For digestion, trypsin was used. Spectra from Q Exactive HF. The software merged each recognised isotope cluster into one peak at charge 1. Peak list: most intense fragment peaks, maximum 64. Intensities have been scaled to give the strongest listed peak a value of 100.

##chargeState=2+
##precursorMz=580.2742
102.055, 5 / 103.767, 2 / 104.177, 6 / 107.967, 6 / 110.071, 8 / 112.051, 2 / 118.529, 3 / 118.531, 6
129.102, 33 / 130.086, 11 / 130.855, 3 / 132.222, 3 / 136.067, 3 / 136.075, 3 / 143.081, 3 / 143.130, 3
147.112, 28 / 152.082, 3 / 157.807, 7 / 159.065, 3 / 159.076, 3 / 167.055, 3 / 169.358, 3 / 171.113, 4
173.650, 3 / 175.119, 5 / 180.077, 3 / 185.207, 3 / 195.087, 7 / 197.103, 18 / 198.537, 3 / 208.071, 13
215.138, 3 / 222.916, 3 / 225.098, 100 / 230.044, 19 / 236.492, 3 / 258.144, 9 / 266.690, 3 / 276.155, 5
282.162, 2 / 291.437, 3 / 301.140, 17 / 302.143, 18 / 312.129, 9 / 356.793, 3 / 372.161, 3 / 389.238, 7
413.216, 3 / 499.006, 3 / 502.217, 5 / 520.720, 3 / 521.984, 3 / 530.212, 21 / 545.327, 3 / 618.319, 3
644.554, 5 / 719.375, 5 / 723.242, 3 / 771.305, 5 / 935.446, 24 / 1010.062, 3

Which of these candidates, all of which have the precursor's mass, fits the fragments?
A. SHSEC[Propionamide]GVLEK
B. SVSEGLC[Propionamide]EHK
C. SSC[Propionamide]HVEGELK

A
In terms of matched b and y ions, the counts are 9 for A, 2 for B and 3 for C.

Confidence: 0.90
Matched peaks: imm(E) = 102.055; imm(H) = 110.071; y1-H2O = 129.102; y1-NH3 = 130.086; y1 = 147.112; a2 = 197.103; b2 = 225.098; y2-H2O = 258.144; y2 = 276.155; b3 = 312.129; y3 = 389.238; y5 = 545.327; y6 = 719.375; b7 = 771.305; y8 = 935.446